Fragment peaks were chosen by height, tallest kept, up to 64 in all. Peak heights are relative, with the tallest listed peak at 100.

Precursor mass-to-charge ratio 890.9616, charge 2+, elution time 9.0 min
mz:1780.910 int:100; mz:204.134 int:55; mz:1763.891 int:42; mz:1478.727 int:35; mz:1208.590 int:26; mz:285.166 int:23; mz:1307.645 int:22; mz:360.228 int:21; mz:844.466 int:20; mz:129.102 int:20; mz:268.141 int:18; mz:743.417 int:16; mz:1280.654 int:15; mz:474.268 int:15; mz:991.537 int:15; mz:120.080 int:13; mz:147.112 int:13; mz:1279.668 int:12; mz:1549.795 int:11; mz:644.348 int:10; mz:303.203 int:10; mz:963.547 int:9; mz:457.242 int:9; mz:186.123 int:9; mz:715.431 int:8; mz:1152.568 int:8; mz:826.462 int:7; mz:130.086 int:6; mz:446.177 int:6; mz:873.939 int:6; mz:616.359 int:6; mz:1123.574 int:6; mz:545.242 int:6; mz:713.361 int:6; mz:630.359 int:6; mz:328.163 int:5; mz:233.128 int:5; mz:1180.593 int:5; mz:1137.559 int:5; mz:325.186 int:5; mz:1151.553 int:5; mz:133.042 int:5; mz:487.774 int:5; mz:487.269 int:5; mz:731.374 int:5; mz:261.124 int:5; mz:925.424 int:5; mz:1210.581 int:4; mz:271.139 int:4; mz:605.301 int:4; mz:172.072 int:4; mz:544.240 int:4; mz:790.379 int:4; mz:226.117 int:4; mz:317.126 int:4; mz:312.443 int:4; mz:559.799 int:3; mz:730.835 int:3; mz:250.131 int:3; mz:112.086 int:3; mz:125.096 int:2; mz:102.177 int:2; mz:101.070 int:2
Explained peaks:
1780.910  p
204.134  y2
1478.727  b13
1208.590  b10
285.166  b2
1307.645  b11
360.228  y4
844.466  b7
129.102  y1-H2O
268.141  b2-NH3
743.417  b6
474.268  y5
991.537  b8
120.080  Imm-F
147.112  y1
644.348  b5
303.203  y3
457.242  y5-NH3
186.123  y2-H2O
826.462  b7-H2O
130.086  y1-NH3
616.359  a5
1123.574  a9
630.359  y7
328.163  internal GVNG
233.128  internal PY-CO
1180.593  a10
1137.559  y11
1151.553  b9
133.042  Imm-C(cam)
487.774  b8-H2O^2 iso1
487.269  b8-H2O^2
261.124  internal PY
271.139  internal GVN
172.072  internal NG
790.379  y8
317.126  internal C[Carbamidomethyl]GV
112.086  Imm-R-NH3
101.070  a1
First choice: QRPYVVTFC[Carbamidomethyl]GVNGVGK (secure, 98%)
Chemical formula: C79H125N23O22S; Calculated mass: 1779.9090 Da; Error: -0.2 ppm; Explained intensity: 75%; Bonds covered: 12 of 15; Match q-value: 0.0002; Order not fixed by the main ion series: Q1-R2, P3-V5

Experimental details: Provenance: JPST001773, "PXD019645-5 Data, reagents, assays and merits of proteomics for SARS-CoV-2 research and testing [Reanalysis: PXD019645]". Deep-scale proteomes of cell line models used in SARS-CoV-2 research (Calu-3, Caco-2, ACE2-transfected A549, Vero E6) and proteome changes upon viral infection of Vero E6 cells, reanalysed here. Proteins were cut into peptides with trypsin. Tandem mass spectra were obtained on Orbitrap Fusion Lumos.